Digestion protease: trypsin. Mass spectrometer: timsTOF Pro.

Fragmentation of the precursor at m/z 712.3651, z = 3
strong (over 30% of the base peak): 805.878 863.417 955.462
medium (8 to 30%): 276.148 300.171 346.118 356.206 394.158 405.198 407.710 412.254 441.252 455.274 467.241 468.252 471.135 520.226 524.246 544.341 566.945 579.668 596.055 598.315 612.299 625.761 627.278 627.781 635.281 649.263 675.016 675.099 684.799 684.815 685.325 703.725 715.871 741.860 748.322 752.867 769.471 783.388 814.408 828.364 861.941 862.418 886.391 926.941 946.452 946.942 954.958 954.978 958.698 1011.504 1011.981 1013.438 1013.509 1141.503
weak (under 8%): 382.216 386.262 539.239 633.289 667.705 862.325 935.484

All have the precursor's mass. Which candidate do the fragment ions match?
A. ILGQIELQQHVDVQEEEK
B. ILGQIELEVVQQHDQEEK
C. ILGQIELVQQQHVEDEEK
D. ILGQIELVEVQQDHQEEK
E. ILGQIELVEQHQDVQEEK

C fits best. Matching the b and y ions to the spectrum gives 7 for A, 7 for B, 13 for C, 8 for D and 8 for E.

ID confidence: 0.99
Fragment annotation:
276.148	y2
405.198	y3
520.226	y4
649.263	y5
748.322	y6
1013.438	y8
1141.503	y9
635.281	y10(2+)
684.815	y11(2+)
805.878	y13(2+)
862.418	y14(2+)
954.978	y16(2+)
1011.504	y17(2+)
412.254	b4
946.452	y16-NH3(2+)